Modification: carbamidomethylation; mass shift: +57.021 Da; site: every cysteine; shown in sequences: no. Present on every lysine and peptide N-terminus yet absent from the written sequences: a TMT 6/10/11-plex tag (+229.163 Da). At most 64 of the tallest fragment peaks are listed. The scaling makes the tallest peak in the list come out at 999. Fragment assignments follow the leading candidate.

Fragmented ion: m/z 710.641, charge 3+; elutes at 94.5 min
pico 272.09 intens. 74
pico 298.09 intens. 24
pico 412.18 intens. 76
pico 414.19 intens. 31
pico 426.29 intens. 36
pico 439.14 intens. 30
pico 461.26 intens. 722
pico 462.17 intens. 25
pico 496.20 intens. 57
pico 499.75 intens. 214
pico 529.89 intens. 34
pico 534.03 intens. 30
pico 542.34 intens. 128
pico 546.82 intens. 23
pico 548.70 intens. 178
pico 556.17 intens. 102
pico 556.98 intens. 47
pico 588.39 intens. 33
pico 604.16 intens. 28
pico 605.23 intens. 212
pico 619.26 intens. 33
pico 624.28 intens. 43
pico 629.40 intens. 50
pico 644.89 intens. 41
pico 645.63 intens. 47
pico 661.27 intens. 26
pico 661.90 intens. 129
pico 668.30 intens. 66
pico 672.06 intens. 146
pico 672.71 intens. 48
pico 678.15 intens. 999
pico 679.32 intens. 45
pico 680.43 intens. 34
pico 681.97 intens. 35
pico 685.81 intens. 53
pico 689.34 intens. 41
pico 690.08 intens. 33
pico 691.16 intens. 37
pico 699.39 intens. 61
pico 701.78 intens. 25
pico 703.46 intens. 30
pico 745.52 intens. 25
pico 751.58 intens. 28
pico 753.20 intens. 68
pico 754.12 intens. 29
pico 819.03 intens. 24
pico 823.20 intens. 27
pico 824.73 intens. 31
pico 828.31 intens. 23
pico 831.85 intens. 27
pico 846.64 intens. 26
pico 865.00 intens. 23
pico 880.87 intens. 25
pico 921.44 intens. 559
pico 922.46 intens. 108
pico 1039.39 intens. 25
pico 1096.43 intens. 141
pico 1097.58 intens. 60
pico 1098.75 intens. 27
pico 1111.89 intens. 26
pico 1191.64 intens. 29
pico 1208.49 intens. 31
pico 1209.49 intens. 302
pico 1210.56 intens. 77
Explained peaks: 921.44 is y7, 461.26 is y7^2, 1208.49 is y10, 661.90 is y11^2, 542.34 is b3, 1209.49 is b9, 426.29 is b2-17, 556.17 is b9-98^2 or y10-98^2, 678.15 is p-98^3, 1210.56 is b9 13C
Interpretation: GRVVS[Phospho]NDDGSISYES[Phospho]R - weak, 40%; else GRVVS[Phospho]NDDGSIS[Phospho]YESR - very weak, 15%; else GRVVS[Phospho]NDDGS[Phospho]ISYESR - very weak, 10%; else GRVVSNDDGSIS[Phospho]YES[Phospho]R - very weak, 5%
Precursor neutral mass: 2128.901 Da

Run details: Sample from Mus musculus. Conditions of this sample: material: striatum; treatment: L-DOPA; extract: phosphopeptide enrichment (Fe-NTA). Proteins were digested with trypsin. Mass spectrometer: Orbitrap Fusion. Fragmentation method: CID. MS2 resolution: low (0.5 m/z tolerance).